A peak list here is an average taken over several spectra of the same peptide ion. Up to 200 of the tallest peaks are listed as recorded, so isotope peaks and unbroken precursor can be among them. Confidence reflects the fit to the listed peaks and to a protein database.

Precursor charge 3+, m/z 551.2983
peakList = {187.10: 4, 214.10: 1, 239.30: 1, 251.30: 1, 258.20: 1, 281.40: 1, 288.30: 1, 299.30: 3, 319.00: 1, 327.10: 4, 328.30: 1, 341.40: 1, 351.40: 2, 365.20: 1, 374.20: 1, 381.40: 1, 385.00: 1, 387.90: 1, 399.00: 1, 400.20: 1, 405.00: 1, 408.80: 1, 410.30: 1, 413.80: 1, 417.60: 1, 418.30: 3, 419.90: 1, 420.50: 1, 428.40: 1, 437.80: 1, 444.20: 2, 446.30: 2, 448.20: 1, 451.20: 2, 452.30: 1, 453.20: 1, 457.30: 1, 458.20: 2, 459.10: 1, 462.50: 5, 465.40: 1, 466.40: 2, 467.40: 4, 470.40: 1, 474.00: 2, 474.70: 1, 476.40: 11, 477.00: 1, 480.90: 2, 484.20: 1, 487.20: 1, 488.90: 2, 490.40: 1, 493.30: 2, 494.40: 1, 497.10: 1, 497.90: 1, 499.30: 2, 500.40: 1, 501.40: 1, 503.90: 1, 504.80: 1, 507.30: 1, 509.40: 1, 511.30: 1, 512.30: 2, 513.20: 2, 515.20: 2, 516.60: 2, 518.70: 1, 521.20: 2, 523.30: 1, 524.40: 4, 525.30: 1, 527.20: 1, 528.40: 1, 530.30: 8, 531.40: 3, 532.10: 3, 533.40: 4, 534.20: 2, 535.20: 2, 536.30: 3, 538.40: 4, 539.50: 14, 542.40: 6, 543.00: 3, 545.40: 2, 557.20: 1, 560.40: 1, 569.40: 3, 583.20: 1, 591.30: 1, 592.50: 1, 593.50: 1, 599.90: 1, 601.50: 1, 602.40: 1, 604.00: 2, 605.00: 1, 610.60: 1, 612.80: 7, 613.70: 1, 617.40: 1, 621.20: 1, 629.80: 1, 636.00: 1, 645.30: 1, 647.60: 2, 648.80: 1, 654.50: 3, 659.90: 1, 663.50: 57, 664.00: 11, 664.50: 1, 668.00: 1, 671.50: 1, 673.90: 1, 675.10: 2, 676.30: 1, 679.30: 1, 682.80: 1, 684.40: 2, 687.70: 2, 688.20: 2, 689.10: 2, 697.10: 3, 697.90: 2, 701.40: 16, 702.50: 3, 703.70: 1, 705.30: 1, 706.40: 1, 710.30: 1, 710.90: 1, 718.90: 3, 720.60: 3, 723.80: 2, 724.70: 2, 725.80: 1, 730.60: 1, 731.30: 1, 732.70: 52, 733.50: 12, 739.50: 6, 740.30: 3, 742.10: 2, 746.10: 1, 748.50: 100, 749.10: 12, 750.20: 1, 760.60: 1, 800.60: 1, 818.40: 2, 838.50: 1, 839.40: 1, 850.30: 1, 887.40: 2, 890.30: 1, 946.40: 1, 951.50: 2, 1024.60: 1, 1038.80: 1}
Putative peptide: GVGITSIHSVYSYIR [99%]
PTMs: none
Calculated mass: 1650.8730 Da
Intensity explained: 39%
Cleavages seen: 6 of 14
Protein match: Sec14 cytosolic factor (sec14, Q10137)
Protein positions: 176-190
Order taken from the database: G1-V2, G3-I4, I7-V10, S12-R15
Peak identities: y_4 = 538.40; y_5 = 701.40; y_9²⁺ = 569.40; y_10²⁺ = 612.80; y_11²⁺ = 663.50; y_13²⁺ = 748.50; b_4 = 327.10; b_10²⁺ = 476.40; y_5-NH3 = 684.40; y_5+i = 702.50

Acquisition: The sample under study is from Schizosaccharomyces pombe. Fragmentation | CID. Low-resolution MS/MS; allow 0.5 m/z on fragment masses.